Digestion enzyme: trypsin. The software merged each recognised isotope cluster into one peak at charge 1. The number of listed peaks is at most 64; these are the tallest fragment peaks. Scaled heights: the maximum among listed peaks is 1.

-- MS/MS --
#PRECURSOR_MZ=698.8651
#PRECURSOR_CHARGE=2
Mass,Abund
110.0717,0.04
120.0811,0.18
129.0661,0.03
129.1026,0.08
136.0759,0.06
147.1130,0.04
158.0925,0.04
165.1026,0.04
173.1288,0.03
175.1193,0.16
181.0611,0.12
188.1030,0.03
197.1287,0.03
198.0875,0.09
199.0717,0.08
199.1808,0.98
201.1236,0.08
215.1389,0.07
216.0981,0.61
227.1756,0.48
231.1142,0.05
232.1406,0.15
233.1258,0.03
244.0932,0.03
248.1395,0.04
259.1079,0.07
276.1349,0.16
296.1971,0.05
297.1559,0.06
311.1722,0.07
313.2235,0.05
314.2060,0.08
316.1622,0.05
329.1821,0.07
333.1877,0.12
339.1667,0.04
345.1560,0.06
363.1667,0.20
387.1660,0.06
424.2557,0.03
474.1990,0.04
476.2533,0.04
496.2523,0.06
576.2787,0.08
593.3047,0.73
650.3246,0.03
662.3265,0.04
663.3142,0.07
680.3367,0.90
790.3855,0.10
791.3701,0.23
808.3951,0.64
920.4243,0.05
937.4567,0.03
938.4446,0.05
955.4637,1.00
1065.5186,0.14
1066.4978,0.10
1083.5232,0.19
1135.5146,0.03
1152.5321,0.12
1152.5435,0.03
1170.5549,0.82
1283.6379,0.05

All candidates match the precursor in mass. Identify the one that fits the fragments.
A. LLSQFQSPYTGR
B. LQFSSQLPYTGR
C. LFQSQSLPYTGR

LLSQFQSPYTGR, choice A. Ion matches (b and y): 13 for A, 7 for B and 7 for C.

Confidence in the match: 99%
Assigned peaks: 175.1193 [y1]; 232.1406 [y2]; 333.1877 [y3]; 496.2523 [y4]; 593.3047 [y5]; 680.3367 [y6]; 808.3951 [y7]; 955.4637 [y8]; 1083.5232 [y9]; 1170.5549 [y10]; 1283.6379 [y11]; 227.1756 [b2]; 314.2060 [b3]; 158.0925 [y1-NH3]; 316.1622 [y3-NH3]; 576.2787 [y5-NH3]; 662.3265 [y6-H2O]; 663.3142 [y6-NH3]; 790.3855 [y7-H2O]; 791.3701 [y7-NH3]; 937.4567 [y8-H2O]; 938.4446 [y8-NH3]; 1065.5186 [y9-H2O]; 1066.4978 [y9-NH3]; 1152.5435 [y10-H2O]; 296.1971 [b3-H2O]; 424.2557 [b4-H2O]; 199.1808 [a2]; 173.1288 [internal LS-CO]; 188.1030 [internal SQ-CO]; 198.0875 [internal SQ-H2O]; 201.1236 [internal LS]; 216.0981 [internal SQ]; 248.1395 [internal QF-CO]; 276.1349 [internal QF]; 311.1722 [internal LSQ-H2O]; 329.1821 [internal LSQ]; 345.1560 [internal SQF-H2O]; 363.1667 [internal SQF]; 476.2533 [internal LSQF]; 120.0811 [imm F]; 136.0759 [imm Y]